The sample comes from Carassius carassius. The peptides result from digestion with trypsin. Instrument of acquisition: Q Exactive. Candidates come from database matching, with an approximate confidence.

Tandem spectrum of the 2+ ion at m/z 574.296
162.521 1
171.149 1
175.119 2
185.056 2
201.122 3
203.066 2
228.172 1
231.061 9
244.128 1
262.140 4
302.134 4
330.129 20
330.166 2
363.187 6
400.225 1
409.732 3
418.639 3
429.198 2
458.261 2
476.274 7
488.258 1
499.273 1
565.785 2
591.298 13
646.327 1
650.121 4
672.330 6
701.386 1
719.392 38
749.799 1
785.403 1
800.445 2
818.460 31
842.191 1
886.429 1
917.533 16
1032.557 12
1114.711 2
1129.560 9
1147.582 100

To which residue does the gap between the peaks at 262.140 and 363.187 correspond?
Measured gap 101.047 versus residue mass 101.048: a match to threonine (T).

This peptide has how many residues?
Its length is 10 residues.

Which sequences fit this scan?
DDVVKDLTDK - 0.99

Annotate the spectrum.
203.066: a2
228.172: internal VK
231.061: b2
244.128: y2-H2O
262.140: y2
302.134: a3
330.129: b3
330.166: internal DLT
363.187: y3
409.732: y7 2+
429.198: b4
458.261: y4-H2O
476.274: y4
565.785: precursor-NH3 2+
591.298: y5
701.386: y6-H2O
719.392: y6
785.403: b7
800.445: y7-H2O
818.460: y7
917.533: y8
1032.557: y9
1147.582: precursor

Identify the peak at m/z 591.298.
m/z 591.298 is labelled y5, which refers to the last 5 residues (DLTDK), charge 1+.